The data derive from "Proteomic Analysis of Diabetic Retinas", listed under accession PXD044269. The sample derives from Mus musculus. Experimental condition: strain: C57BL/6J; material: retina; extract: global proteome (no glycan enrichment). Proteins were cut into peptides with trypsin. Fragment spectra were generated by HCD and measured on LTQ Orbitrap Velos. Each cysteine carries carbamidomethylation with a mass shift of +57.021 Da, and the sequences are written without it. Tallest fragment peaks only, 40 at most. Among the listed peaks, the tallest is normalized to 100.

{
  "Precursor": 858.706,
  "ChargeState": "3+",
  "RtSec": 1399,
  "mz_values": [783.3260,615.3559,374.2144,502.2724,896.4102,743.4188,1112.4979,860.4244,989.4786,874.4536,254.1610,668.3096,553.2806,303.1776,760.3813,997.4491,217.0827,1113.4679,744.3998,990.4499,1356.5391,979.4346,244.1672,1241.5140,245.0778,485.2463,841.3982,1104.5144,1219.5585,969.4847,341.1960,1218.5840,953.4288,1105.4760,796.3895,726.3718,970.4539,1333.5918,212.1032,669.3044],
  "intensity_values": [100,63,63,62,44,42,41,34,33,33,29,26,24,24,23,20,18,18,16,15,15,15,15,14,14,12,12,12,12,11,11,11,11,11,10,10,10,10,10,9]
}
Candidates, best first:
1. RPSPDDDLTDEDNDDMQLQAQR [0.99]
PTMs: none
Share of listed intensity explained: 75%
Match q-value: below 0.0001
Source protein: E3 ubiquitin-protein ligase NEDD4 (Nedd4, P46935)
Location: 279-300
Organism: Mus musculus
Ion assignments:
217.08 → internal TD
245.08 → internal DE
254.16 → b2
303.18 → y2
341.20 → b3
374.21 → y3
485.25 → y4-NH3
502.27 → y4
553.28 → b5
615.36 → y5
668.31 → b6
743.42 → y6
783.33 → b7
874.45 → y7
896.41 → b8
979.43 → b9-H2O
989.48 → y8
997.45 → b9
1104.51 → y9
1112.50 → b10
1241.51 → b11
1333.59 → y11
1356.54 → b12